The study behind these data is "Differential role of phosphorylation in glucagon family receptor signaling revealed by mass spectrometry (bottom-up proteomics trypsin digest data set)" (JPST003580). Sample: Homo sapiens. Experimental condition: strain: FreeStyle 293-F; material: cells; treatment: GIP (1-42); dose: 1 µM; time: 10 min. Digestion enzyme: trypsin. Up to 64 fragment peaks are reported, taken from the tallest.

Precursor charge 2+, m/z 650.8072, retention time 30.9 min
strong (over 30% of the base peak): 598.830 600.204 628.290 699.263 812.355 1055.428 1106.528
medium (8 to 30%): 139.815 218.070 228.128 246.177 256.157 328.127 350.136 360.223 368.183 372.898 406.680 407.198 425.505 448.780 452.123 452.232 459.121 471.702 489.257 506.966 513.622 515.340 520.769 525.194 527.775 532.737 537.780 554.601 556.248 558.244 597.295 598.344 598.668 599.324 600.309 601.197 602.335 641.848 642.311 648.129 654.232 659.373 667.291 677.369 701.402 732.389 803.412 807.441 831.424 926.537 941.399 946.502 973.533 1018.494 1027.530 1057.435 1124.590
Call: [Carbamidomethyl]-HC[Carbamidomethyl]NMVLENVK (medium); H[Carbamidomethyl]C[Carbamidomethyl]NMVLENVK (very low)
The peaks do not settle the modification site.
Protein: Small nuclear ribonucleoprotein Sm D2 (SNRPD2, P62316); Location: 62-71; Organism: Homo sapiens; Precursor neutral mass: 1299.600 Da
What each peak is, taking the likeliest candidate: 699.263 b5 | 1106.528 y9 | 1055.428 b8 | 600.204 b4 | 812.355 b6 | 489.257 y4 | 360.223 y3 | 946.502 y8 | 350.136 b5^2 | 406.680 b6^2 | 941.399 b7 | 246.177 y2